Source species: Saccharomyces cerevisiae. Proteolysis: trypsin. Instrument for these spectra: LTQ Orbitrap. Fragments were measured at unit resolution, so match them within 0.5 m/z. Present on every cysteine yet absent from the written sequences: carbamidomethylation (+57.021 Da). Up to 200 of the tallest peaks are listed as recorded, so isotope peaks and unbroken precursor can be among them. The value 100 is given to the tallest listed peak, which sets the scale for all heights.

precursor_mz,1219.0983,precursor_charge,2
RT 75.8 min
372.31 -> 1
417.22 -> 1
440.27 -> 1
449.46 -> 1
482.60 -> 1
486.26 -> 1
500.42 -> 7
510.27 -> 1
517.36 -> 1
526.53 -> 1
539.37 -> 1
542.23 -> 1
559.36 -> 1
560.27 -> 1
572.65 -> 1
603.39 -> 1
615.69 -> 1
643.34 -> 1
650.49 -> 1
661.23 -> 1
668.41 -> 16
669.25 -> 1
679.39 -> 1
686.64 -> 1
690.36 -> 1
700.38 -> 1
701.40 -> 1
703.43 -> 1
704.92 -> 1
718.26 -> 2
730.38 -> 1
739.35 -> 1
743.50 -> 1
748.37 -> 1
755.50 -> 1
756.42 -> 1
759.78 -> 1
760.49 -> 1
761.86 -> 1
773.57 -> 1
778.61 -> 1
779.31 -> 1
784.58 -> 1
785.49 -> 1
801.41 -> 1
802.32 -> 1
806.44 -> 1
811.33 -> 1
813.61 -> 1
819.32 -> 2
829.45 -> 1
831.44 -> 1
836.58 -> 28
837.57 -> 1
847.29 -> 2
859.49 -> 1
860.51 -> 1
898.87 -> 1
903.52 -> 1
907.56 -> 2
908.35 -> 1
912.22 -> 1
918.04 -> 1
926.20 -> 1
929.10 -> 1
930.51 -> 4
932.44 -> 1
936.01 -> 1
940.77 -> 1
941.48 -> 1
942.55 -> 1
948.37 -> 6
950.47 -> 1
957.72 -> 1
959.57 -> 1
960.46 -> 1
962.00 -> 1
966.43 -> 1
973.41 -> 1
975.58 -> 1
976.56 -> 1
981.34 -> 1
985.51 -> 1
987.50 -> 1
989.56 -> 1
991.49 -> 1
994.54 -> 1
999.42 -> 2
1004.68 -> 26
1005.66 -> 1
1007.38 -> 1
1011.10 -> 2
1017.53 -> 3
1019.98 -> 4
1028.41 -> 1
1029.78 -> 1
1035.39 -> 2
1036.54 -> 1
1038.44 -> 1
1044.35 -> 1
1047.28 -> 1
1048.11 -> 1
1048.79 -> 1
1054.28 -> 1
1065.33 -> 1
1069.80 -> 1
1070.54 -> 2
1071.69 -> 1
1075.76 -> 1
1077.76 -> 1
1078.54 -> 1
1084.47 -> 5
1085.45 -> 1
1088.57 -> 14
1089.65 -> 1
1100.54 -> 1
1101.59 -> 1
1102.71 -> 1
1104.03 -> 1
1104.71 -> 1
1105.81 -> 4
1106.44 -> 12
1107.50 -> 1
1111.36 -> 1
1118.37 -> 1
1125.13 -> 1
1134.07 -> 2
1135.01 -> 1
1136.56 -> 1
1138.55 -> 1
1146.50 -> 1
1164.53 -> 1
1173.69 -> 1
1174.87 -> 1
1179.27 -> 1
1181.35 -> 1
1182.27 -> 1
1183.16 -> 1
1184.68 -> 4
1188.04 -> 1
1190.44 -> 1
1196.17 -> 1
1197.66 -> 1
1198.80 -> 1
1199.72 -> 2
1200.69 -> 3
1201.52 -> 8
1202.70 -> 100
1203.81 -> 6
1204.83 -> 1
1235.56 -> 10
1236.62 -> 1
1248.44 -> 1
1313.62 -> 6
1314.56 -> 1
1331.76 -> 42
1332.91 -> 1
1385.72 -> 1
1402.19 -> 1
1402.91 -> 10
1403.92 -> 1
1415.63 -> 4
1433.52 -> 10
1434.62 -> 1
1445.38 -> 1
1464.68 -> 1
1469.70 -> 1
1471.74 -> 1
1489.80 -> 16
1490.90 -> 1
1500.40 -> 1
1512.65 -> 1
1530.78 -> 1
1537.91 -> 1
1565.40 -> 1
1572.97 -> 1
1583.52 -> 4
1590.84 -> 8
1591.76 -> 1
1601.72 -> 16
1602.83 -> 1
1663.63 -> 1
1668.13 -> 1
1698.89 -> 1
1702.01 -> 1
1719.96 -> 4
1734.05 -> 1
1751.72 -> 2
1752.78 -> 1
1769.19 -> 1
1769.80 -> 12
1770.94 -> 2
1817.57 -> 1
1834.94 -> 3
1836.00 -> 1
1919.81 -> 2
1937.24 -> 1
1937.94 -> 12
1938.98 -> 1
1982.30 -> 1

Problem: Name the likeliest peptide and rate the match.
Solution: AVVEGFDETSAEPTPAPAPAPVER
Match probability: 0.99
Lower-ranked matches: n/a

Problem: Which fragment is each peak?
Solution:
- y4, 500.42
- y6, 668.41
- y6 isotope, 669.25
- y8, 836.58
- y8 isotope, 837.57
- b9-H2O, 930.51
- b9, 948.37
- y10, 1004.68
- y10 isotope, 1005.66
- b10-H2O, 1017.53
- y20 2+, 1019.98
- b10, 1035.39
- b10 isotope, 1036.54
- y21 2+, 1084.47
- b11-H2O or y11-NH3, 1088.57
- y11, 1105.81
- b11, 1106.44
- b11 isotope, 1107.50
- y22 2+, 1134.07
- y12-H2O, 1184.68
- y12, 1202.70
- y12 isotope, 1203.81
- b12, 1235.56
- b12 isotope, 1236.62
- y13-H2O, 1313.62
- y13-H2O isotope, 1314.56
- y13, 1331.76
- y13 isotope, 1332.91
- y14, 1402.91
- y14 isotope, 1403.92
- b14-H2O, 1415.63
- b14, 1433.52
- b14 isotope, 1434.62
- y15, 1489.80
- y15 isotope, 1490.90
- y16, 1590.84
- y16 isotope, 1591.76
- b16, 1601.72
- b16 isotope, 1602.83
- y17, 1719.96
- b18, 1769.80
- b18 isotope, 1770.94
- y18, 1834.94
- y18 isotope, 1836.00
- b20, 1937.94
- b20 isotope, 1938.98

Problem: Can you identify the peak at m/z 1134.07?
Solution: m/z 1134.07 represents y22 2+, namely the last 22 residues (VEGFDETSAEPTPAPAPAPVER), charge 2+.